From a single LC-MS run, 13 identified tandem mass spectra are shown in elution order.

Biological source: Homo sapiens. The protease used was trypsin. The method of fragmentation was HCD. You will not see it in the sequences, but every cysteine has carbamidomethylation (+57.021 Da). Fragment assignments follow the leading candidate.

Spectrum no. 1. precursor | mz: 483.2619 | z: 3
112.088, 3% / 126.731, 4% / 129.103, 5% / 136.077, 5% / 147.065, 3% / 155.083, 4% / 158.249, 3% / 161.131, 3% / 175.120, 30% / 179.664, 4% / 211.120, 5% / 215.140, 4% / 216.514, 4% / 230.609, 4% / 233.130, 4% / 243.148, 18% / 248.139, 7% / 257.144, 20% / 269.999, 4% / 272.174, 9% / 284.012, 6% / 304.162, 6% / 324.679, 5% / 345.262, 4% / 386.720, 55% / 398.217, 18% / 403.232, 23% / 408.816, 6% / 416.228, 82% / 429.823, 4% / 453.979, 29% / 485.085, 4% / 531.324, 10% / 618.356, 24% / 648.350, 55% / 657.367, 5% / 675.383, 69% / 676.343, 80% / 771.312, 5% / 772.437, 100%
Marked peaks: 112.088 is imm R-NH3; 136.077 is imm Y; 155.083 is internal-PG; 175.120 is y1; 211.120 is b2-NH3; 248.139 is b5-H2O++; 257.144 is b5++; 304.162 is y2; 386.720 is y7++; 398.217 is b4-H2O; 403.232 is y3; 416.228 is b4; 531.324 is y4; 618.356 is y5; 648.350 is a6; 657.367 is y6-H2O; 675.383 is y6; 676.343 is b6; 772.437 is y7
Leading candidate: ARTSPYPGSKVER (prob. 99%)
Chemical formula: C62H102N20O20
Calculated monoisotopic mass: 1446.7579 Da
Backbone bonds with an ion: 9 of 12
Order not shown by the fragments: A1-S4

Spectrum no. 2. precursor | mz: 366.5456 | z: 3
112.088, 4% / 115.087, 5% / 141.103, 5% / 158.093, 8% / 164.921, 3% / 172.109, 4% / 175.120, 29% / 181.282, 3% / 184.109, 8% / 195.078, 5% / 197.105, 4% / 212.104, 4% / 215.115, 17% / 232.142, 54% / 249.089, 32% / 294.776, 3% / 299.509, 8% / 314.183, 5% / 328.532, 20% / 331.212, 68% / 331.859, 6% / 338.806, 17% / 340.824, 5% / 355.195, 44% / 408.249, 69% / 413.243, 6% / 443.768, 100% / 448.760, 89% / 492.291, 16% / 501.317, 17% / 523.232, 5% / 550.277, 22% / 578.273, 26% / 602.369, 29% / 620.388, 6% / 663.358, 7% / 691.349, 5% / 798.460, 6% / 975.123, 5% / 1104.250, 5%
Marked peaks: 112.088 is imm R-NH3; 158.093 is y1-NH3; 175.120 is y1; 184.109 is a2; 195.078 is b2-NH3; 212.104 is b2; 215.115 is y2-NH3; 232.142 is y2; 314.183 is y3-NH3; 328.532 is y10+++; 331.212 is y3; 408.249 is y8++; 443.768 is y9++; 492.291 is y10++; 501.317 is y5; 602.369 is y6; 798.460 is y8-NH3
Leading candidate: NPAGRTGLVGR (prob. 99%)
Chemical formula: C45H80N18O14
Calculated monoisotopic mass: 1096.6101 Da
Backbone bonds with an ion: 8 of 10
Order not shown by the fragments: G4-R5, G7-L8

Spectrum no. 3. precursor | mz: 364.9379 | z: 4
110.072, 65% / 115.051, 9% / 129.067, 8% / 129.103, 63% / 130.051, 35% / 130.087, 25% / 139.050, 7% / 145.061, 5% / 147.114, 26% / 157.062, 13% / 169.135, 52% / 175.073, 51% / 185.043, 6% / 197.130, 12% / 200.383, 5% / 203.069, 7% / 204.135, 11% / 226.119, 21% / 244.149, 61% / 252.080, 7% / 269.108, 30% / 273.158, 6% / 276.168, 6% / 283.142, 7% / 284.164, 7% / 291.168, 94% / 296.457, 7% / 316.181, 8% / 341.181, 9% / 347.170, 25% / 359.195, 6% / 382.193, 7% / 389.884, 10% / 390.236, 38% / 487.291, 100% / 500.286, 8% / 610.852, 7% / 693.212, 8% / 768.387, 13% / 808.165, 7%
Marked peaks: 110.072 is imm H; 129.103 is y1-H2O; 130.087 is y1-NH3; 145.061 is internal-SG; 147.114 is y1; 169.135 is internal-PV-CO; 175.073 is a2; 197.130 is internal-PV; 203.069 is b2; 204.135 is y2; 244.149 is y5++; 269.108 is internal-MH; 273.158 is y3-H2O; 284.164 is internal-PVS; 291.168 is y3; 341.181 is internal-PVSG; 382.193 is internal-IMH; 389.884 is y11+++; 390.236 is y4; 487.291 is y5
Leading candidate: DSSGNKIMHPVSGK (prob. 99%)
Chemical formula: C60H101N19O21S
Calculated monoisotopic mass: 1455.7140 Da
Backbone bonds with an ion: 7 of 13
Order not shown by the fragments: D1-S2, G4-H9

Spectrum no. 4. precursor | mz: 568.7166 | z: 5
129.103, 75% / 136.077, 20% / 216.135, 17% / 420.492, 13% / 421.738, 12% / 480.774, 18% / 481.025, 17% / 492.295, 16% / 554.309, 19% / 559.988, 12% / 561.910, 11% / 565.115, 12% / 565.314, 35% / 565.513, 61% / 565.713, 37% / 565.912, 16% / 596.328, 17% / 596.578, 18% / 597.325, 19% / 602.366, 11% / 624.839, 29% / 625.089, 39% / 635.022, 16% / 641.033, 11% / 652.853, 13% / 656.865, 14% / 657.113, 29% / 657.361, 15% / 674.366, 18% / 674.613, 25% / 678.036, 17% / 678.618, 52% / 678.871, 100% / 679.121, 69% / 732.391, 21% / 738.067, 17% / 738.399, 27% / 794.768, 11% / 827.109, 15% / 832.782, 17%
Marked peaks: 136.077 is imm Y; 216.135 is b2; 492.295 is y10++; 559.988 is y16+++; 565.115 is precursor-H2O^5; 565.314 is precursor-NH3^5; 565.513 is precursor-NH3^5 isotope; 565.713 is precursor-NH3^5 2nd isotope; 565.912 is precursor-NH3^5 3rd isotope; 602.366 is y6; 738.067 is y20+++; 738.399 is y20+++ isotope; 794.768 is y22+++; 832.782 is y23+++
Leading candidate: KSKNGLYEIENGRPRNPAGRTGLVGR (prob. 90%)
Chemical formula: C120H203N43O37
Calculated monoisotopic mass: 2838.5325 Da
Backbone bonds with an ion: 7 of 25
Order not shown by the fragments: K1-S2, G5-L6, Y7-E10, N11-N16, P17-R20, T21-R26

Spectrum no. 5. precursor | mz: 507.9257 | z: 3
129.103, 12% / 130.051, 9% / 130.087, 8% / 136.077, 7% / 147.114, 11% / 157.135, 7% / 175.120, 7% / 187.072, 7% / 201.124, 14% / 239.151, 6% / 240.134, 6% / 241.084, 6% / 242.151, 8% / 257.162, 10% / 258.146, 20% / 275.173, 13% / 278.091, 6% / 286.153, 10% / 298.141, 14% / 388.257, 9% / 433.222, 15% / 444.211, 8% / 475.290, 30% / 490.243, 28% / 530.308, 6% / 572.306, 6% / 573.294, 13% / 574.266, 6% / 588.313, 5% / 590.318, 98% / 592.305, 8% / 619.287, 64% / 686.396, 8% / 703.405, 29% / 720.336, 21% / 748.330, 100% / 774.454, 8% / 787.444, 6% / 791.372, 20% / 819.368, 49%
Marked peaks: 129.103 is y1-H2O; 130.087 is y1-NH3; 147.114 is y1; 187.072 is internal-GE; 201.124 is internal-SL; 242.151 is internal-LQ; 257.162 is y2-H2O; 258.146 is y2-NH3; 275.173 is y2; 286.153 is b2; 388.257 is y3; 433.222 is b3; 444.211 is internal-N[Deamidated]SLQ; 475.290 is y4; 490.243 is b4; 572.306 is y5-H2O; 573.294 is y5-NH3; 590.318 is y5; 619.287 is b5; 703.405 is y6; 720.336 is a6; 748.330 is b6; 791.372 is a7; 819.368 is b7
Leading candidate: REFGEEALN[Deamidated]SLQK (prob. 99%)
Chemical formula: C65H104N18O24
Calculated monoisotopic mass: 1520.7471 Da
Backbone bonds with an ion: 11 of 12
Order not shown by the fragments: R1-E2

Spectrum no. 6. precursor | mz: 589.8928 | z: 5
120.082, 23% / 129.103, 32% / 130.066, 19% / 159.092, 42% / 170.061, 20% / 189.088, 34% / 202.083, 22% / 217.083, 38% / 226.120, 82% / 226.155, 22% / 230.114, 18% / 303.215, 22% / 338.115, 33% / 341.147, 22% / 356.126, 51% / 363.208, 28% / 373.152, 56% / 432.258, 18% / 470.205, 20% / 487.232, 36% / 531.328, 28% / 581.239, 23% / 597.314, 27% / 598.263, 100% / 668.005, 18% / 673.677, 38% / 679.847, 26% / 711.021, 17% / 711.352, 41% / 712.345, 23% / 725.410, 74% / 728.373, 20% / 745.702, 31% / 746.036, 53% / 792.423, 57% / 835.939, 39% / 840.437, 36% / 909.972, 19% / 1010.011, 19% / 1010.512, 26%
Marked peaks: 120.082 is imm F; 129.103 is y1-H2O; 159.092 is imm W; 189.088 is internal-SE-CO; 202.083 is internal-SN; 217.083 is internal-SE; 226.120 is internal-PQ; 226.155 is internal-PK; 303.215 is y2; 341.147 is internal-DPQ; 363.208 is y6++; 373.152 is b3; 432.258 is y3; 470.205 is b4; 531.328 is y4; 581.239 is b5-NH3; 597.314 is y10-H2O++; 598.263 is b5; 673.677 is y17+++; 679.847 is y11++; 711.352 is b6; 725.410 is y6; 745.702 is y19+++; 746.036 is y19+++ isotope; 792.423 is y13++; 835.939 is y14++; 840.437 is y7; 1010.011 is y17++; 1010.512 is y17++ isotope
Leading candidate: WADPQISESNFSPKFNEKDGHVERK (prob. 99%)
Chemical formula: C130H193N37O42
Calculated monoisotopic mass: 2944.4104 Da
Backbone bonds with an ion: 13 of 24
Order not shown by the fragments: W1-D3, S7-E8, S9-F11, P13-K14, F15-K18, G20-H21, R24-K25

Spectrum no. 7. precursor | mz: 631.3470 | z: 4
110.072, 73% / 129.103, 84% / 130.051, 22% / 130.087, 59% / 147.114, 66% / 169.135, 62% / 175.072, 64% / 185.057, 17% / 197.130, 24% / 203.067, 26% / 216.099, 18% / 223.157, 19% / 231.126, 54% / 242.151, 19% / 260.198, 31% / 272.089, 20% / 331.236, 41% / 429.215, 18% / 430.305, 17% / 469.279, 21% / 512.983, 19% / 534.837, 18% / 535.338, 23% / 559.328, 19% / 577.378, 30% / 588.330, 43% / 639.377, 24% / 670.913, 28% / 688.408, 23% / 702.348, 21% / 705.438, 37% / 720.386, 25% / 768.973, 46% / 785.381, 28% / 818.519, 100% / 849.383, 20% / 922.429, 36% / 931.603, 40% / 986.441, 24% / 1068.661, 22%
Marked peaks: 110.072 is imm H; 129.103 is y1-H2O; 130.087 is y1-NH3; 147.114 is y1; 169.135 is internal-PV-CO; 175.072 is a2; 185.057 is b2-H2O; 197.130 is internal-PV; 203.067 is b2; 242.151 is internal-LQ; 260.198 is y2; 272.089 is b3-H2O; 331.236 is y3; 430.305 is y4; 469.279 is internal-PVSGK; 512.983 is y14+++; 534.837 is y9++; 535.338 is y9++ isotope; 577.378 is y5; 670.913 is y12++; 688.408 is y6-NH3; 702.348 is b7; 705.438 is y6; 768.973 is y14++; 785.381 is b8-CH4SO; 818.519 is y7; 849.383 is b8; 931.603 is y8; 986.441 is b9; 1068.661 is y9
Leading candidate: DSSGNKIM[Oxidation]HPVSGKHILQFVAIK (prob. 99%)
Chemical formula: C112H184N32O32S
Calculated monoisotopic mass: 2521.3475 Da
Backbone bonds with an ion: 14 of 22
Order not shown by the fragments: D1-S2, S3-I7, P10-V11, S12-K14

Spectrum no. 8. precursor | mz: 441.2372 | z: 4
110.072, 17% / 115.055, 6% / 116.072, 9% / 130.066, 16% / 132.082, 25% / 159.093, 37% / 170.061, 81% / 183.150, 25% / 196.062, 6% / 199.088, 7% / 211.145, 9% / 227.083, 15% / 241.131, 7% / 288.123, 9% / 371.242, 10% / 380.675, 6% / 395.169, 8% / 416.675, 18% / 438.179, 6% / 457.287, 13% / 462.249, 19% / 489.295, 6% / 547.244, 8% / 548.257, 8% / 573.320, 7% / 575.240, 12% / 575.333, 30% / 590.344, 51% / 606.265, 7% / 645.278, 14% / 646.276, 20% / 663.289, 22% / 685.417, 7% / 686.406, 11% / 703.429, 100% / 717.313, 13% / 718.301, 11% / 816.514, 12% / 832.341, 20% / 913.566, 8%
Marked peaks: 110.072 is imm H; 159.093 is imm W; 183.150 is internal-PI-CO; 211.145 is internal-PI; 288.123 is b5-NH3++; 371.242 is internal-ITR; 395.169 is internal-HAAD; 416.675 is b8-NH3++; 438.179 is b4-NH3; 457.287 is y7++; 489.295 is y3; 573.320 is y4-NH3; 575.240 is b5-NH3; 590.344 is y4; 606.265 is internal-PNHAAD; 646.276 is b6-NH3; 685.417 is y5-H2O; 686.406 is y5-NH3; 703.429 is y5; 717.313 is b7-NH3; 816.514 is y6; 832.341 is b8-NH3; 913.566 is y7
Leading candidate: WGPNHAADPIITRWK (prob. 90%)
Chemical formula: C82H120N24O20
Calculated monoisotopic mass: 1760.9111 Da
Backbone bonds with an ion: 5 of 14
Order not shown by the fragments: W1-D8, R13-K15

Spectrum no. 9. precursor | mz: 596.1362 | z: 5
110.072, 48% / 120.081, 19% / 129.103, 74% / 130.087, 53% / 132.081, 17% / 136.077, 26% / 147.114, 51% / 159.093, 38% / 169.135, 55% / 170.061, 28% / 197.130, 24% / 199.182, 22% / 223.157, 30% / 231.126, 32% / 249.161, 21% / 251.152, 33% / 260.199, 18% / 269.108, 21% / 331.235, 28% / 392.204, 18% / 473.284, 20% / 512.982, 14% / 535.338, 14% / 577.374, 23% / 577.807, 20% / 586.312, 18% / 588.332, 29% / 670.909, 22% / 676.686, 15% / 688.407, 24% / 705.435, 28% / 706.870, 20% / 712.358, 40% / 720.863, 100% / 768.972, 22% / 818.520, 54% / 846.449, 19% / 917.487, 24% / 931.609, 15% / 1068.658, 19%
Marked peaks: 110.072 is imm H; 120.081 is imm F; 129.103 is y1-H2O; 130.087 is y1-NH3; 147.114 is y1; 159.093 is imm W; 169.135 is internal-PV-CO; 197.130 is internal-PV; 223.157 is internal-HI-CO; 251.152 is internal-HI; 260.199 is y2; 269.108 is internal-MH; 331.235 is y3; 512.982 is y14+++; 577.374 is y5; 577.807 is b10-H2O++; 586.312 is b4; 670.909 is y12++; 688.407 is y6-NH3; 705.435 is y6; 712.358 is b12-NH3++; 720.863 is b12++; 768.972 is y14++; 818.520 is y7; 931.609 is y8; 1068.658 is y9
Leading candidate: WKRDSSGNKIMHPVSGKHILQFVAIK (prob. 90%)
Chemical formula: C135H218N40O34S
Calculated monoisotopic mass: 2975.6280 Da
Backbone bonds with an ion: 11 of 25
Order not shown by the fragments: W1-D4, S5-H12, P13-V14, S15-K17, F22-V23

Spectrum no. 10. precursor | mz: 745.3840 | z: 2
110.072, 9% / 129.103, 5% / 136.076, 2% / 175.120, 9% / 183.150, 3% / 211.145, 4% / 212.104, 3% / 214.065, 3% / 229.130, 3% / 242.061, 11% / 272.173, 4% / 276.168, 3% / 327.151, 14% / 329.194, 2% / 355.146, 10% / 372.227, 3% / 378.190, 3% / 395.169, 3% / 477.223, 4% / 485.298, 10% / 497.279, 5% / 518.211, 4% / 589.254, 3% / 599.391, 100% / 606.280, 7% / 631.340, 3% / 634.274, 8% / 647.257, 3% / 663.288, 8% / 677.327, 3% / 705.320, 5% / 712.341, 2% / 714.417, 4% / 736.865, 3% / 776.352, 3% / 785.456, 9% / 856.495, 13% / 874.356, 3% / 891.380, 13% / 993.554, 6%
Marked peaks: 110.072 is imm H; 175.120 is y1; 183.150 is internal-PI-CO; 211.145 is internal-PI; 212.104 is internal-PN; 276.168 is y2; 372.227 is y3-NH3; 395.169 is internal-HAAD; 497.279 is y9++; 599.391 is y5; 606.280 is a5; 631.340 is y12++; 634.274 is b5; 705.320 is b6; 714.417 is y6; 736.865 is precursor-NH3++; 776.352 is b7; 785.456 is y7; 856.495 is y8; 874.356 is b8-NH3; 891.380 is b8; 993.554 is y9
Leading candidate: [Acetyl]-WGPNHAADPIITR (prob. 99%)
Chemical formula: C67H100N20O19
Calculated monoisotopic mass: 1488.7474 Da
Backbone bonds with an ion: 8 of 12
Order not shown by the fragments: G2-N4, P9-I11

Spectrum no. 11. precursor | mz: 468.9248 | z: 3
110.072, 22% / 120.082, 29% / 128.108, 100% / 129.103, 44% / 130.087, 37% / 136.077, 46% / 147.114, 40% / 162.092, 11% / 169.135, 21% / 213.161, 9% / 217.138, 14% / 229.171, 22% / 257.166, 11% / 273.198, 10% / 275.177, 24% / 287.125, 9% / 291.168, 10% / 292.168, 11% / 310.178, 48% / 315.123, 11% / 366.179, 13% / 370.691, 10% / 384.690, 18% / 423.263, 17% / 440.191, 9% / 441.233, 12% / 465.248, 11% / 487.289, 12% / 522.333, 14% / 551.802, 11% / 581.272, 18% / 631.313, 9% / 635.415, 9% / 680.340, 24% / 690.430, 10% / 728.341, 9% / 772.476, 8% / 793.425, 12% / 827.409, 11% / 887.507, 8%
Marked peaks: 110.072 is imm H; 120.082 is imm F; 128.108 is a1; 129.103 is y1-H2O; 130.087 is y1-NH3; 136.077 is imm Y; 147.114 is y1; 213.161 is internal-LV; 275.177 is a2; 292.168 is y2-H2O; 310.178 is y2; 366.179 is internal-DHL; 423.263 is y3; 465.248 is internal-DHLV; 522.333 is y4; 551.802 is y9++; 635.415 is y5; 772.476 is y6; 887.507 is y7
Leading candidate: [Acetyl]-LFSQDHLVIYK (prob. 99%)
Chemical formula: C67H101N15O18
Calculated monoisotopic mass: 1403.7449 Da
Backbone bonds with an ion: 8 of 10
Order not shown by the fragments: L1-F2, S3-Q4

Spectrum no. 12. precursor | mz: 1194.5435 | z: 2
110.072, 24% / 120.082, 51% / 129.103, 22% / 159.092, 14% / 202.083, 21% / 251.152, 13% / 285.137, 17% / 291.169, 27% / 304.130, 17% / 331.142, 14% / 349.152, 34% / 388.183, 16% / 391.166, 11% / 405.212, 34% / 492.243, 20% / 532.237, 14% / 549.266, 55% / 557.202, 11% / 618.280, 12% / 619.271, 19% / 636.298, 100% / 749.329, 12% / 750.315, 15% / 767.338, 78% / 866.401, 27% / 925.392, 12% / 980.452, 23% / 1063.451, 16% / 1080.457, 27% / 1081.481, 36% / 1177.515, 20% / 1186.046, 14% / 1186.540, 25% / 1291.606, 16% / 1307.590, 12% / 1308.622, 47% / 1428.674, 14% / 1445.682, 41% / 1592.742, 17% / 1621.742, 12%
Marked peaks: 110.072 is imm H; 120.082 is imm F; 129.103 is y1-H2O; 159.092 is imm W; 202.083 is b2; 251.152 is internal-HL; 285.137 is internal-FH; 291.169 is y3; 331.142 is b3-H2O; 349.152 is b3; 388.183 is y4-NH3; 405.212 is y4; 492.243 is y5; 532.237 is y6-NH3; 549.266 is y6; 618.280 is y7-H2O; 619.271 is y7-NH3; 636.298 is y7; 749.329 is y8-H2O; 750.315 is y8-NH3; 767.338 is y8; 866.401 is y9; 925.392 is b8-H2O; 980.452 is y10; 1080.457 is b9; 1177.515 is y12-H2O; 1291.606 is y13-NH3; 1307.590 is b11; 1308.622 is y13; 1428.674 is y14-NH3; 1445.682 is y14; 1592.742 is y15; 1621.742 is b14
Leading candidate: NSFSSSWFHLNTNVMSGSNGSK (prob. 99%)
Chemical formula: C102H150N30O35S
Calculated monoisotopic mass: 2387.0601 Da
Backbone bonds with an ion: 14 of 21
Order not shown by the fragments: N1-S2, S4-W7, L10-N11, G20-K22

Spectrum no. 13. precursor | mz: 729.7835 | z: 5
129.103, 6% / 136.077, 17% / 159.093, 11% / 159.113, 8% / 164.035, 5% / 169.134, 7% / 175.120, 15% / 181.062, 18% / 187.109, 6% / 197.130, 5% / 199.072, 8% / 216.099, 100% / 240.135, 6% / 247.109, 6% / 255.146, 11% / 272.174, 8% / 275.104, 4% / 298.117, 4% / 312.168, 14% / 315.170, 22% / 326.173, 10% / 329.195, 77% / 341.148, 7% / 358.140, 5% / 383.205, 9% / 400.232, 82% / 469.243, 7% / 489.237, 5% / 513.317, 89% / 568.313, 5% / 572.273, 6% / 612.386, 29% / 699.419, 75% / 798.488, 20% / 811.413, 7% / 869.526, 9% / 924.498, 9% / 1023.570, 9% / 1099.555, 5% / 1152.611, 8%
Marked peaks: 136.077 is imm Y; 159.093 is imm W; 159.113 is internal-VS-CO; 169.134 is internal-VP-CO; 175.120 is y1; 187.109 is internal-VS; 197.130 is internal-VP; 199.072 is b2-NH3; 216.099 is b2; 255.146 is y2-NH3; 272.174 is y2; 312.168 is y3-NH3; 315.170 is b3; 326.173 is internal-PVE; 329.195 is y3; 341.148 is internal-PNE; 383.205 is y4-NH3; 400.232 is y4; 469.243 is internal-PNEK; 489.237 is internal-PVEY; 513.317 is y5; 568.313 is internal-PNEKV; 612.386 is y6; 699.419 is y7; 798.488 is y8; 869.526 is y9
Leading candidate: SQVPNEKVGWLVEWQDYKPVEYTAVSVLAGPR (prob. 90%)
Chemical formula: C168H254N42O49
Calculated monoisotopic mass: 3643.8675 Da
Backbone bonds with an ion: 11 of 31
Order not shown by the fragments: S1-Q2, P4-T23